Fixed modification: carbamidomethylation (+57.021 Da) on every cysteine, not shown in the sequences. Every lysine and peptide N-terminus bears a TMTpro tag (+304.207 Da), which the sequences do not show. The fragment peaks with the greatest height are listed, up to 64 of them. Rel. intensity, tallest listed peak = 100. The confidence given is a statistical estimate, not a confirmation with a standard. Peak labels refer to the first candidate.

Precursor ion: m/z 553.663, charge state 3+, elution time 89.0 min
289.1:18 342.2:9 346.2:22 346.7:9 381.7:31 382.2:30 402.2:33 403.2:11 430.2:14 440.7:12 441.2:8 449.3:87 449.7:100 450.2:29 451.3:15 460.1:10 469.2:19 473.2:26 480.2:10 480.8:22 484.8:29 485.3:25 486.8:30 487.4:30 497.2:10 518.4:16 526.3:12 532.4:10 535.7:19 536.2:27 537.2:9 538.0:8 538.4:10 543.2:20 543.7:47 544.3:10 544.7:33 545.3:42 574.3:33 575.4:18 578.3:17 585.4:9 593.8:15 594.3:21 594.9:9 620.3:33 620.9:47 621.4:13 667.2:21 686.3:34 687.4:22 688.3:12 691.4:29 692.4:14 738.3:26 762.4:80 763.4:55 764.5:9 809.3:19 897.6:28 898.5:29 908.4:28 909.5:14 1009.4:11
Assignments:
- 449.7: y8²⁺
- 762.4: b5
- 543.7: b8²⁺
- 686.3: b11²⁺
- 620.3: b10-H2O²⁺
- 402.2: y3
- 574.3: y5
- 486.8: b7²⁺
- 691.4: b4
- 484.8: y9²⁺
- 897.6: y8
- 473.2: y4
- 594.3: b9²⁺
- 289.1: y2
- 578.3: b3
- 430.2: b6²⁺
- 692.4: b4+i
- 403.2: y3+i
Interpretation: GDTIAPLITALNR (near certain, 99%)
Calculated mass: 1657.9688 Da
Backbone bonds with an ion: 9 of 12
From protein: Alpha-1,4-glucan:maltose-1-phosphate maltosyltransferase (glgE, A0A291QGE6)
Observed mass: 1657.967 Da

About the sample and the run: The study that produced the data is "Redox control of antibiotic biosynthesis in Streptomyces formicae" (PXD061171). The sample analysed here came from Streptomyces formicae. Conditions of this sample: material: whole-cell biomass; medium: SFM agar; time: 5 days growth. Proteins were proteolysed with trypsin. For these measurements the instrument was Orbitrap Eclipse and fragmentation was done by CID. Fragment masses are of low resolution, good to about 0.5 m/z.